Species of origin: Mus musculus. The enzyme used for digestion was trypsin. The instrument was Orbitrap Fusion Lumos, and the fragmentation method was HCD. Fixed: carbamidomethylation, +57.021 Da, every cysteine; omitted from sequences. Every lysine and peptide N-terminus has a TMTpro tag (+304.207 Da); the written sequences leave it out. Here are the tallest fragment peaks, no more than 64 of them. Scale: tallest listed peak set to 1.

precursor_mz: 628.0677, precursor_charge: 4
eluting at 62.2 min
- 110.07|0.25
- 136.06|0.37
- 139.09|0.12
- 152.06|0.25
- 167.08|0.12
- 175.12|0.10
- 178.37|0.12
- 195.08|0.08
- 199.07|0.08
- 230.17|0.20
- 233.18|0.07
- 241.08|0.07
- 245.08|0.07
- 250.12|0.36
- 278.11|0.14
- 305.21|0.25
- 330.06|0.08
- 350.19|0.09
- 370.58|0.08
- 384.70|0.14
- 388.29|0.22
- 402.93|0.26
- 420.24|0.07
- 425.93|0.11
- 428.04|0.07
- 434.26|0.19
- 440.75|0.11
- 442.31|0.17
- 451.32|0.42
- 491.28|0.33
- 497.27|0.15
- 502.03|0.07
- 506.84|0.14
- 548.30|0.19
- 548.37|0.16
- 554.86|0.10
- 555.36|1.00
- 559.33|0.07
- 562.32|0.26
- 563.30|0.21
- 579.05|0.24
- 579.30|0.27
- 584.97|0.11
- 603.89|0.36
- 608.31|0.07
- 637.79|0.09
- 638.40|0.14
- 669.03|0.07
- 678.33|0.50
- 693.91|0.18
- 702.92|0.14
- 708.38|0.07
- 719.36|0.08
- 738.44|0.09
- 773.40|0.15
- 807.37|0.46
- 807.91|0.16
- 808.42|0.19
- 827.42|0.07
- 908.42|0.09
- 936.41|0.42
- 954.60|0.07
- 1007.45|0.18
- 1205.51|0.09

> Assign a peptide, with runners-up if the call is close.
EEDEEAES(ph)PPEKK [99%]

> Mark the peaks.
int ED (245.08), whole tag (305.21), y4^3+ (370.58), y5^3+ (402.93), b1 (434.26), y2^2+ (442.31), y1 (451.32), y3^2+ (506.84), y4^2+ (555.36), b2 (563.30), y5^2+ (603.89), y6-H3PO4^2+ (638.40), b3 (678.33), y7-H3PO4^2+ (702.92), y8-H3PO4^2+ (738.44), b4 (807.37), a5 (908.42), b5 (936.41), b6 (1007.45), b8-H3PO4 (1205.51)

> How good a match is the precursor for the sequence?
The deviation from the calculated m/z of 628.0686 is -1.5 ppm.

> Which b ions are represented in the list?
b1, b2, b3, b4, b5 and b6.

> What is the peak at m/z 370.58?
m/z 370.58 is due to y4^3+, that is, the last 4 residues (PEKK), charge 3+.